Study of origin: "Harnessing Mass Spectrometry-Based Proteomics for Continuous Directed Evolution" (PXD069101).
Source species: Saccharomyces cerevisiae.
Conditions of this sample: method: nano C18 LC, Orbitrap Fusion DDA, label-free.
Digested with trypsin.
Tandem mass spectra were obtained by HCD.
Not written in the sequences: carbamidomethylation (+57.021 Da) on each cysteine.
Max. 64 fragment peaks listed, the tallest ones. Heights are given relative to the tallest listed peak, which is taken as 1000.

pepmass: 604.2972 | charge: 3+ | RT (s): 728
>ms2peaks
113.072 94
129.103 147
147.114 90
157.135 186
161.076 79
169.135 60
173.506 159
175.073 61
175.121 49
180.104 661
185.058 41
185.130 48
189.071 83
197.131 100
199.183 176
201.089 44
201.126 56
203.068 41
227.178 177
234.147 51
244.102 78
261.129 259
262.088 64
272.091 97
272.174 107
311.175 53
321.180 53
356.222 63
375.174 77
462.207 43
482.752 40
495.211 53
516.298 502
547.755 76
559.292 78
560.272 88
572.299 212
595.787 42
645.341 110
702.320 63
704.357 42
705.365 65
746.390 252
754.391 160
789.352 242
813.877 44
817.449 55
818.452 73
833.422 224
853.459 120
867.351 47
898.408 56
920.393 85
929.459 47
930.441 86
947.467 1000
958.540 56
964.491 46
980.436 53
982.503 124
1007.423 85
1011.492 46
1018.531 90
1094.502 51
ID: AIDSQGDLLSNHPDNSK - 0.80
Neutral mass: 1809.870 Da
Annotation: {"y1-18": 129.103, "y1": 147.114, "a2": 157.135, "b2": 185.130, "y2": 234.147, "y5": 560.272, "y15^2+": 813.877, "y8": 898.408, "y9": 1011.492}